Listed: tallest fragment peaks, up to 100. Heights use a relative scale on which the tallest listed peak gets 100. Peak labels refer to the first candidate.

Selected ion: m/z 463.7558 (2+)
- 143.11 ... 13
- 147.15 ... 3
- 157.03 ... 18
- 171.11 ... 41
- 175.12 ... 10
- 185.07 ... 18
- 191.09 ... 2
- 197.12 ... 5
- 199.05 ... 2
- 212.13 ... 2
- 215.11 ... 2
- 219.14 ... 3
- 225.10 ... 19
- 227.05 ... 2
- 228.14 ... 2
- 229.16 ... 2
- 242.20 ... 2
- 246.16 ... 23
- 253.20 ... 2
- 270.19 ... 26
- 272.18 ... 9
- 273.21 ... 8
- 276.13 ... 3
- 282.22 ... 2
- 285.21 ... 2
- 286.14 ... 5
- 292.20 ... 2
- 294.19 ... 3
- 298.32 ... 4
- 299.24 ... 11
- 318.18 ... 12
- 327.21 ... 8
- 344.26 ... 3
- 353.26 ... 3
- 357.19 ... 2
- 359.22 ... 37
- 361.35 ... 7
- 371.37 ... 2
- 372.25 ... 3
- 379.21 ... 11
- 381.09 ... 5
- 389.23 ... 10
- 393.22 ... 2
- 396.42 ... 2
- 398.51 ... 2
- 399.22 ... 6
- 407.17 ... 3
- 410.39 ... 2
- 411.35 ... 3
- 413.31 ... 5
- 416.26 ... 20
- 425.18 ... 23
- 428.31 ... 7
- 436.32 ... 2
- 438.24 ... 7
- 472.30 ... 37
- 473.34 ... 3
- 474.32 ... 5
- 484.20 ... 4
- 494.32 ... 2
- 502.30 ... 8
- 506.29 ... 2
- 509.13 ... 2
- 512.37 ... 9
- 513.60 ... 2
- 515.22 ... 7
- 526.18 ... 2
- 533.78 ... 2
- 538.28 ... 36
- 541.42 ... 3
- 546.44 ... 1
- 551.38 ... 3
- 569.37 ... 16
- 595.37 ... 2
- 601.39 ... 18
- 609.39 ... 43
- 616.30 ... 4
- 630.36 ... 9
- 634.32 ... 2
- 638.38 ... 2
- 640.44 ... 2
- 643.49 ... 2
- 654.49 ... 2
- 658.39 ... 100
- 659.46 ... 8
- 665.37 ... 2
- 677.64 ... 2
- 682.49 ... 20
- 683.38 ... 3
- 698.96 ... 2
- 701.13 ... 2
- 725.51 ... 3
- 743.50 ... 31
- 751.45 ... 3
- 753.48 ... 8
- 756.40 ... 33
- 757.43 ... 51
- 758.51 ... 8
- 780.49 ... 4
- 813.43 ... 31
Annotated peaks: 147.15 (y1 +K); 425.18 (y3 +YD); 538.28 (y4 +I); 609.39 (y5 +A); 756.40 (y6 +F); 813.43 (y7 +G); 171.11 (b2 +LG); 318.18 (b3 +F); 389.23 (b4 +A); 502.30 (b5 +I); 665.37 (b6 +Y); 780.49 (b7 +D); 484.20 (b5-H2O); 143.11 (a2); 474.32 (a5)
Candidate sequences: {"LGFAIYDK": "99%"}
Chemical formula: C45H67N9O12
Calculated monoisotopic mass: 925.4909 Da
Precursor error: +6.6 ppm
Share of listed intensity explained: 28%
Bond coverage: 7 of 7
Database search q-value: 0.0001

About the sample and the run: Sample source (organism): Leishmania donovani. Conditions of this sample: strain: HU3; material: promastigote cells; time: mid-logarithmic growth phase; medium: RPMI with 10% fetal bovine serum and hemin. Cleaved with trypsin. The mass spectrometer used for acquisition was LTQ Orbitrap Velos. Fragment m/z values are accurate only to about 0.5.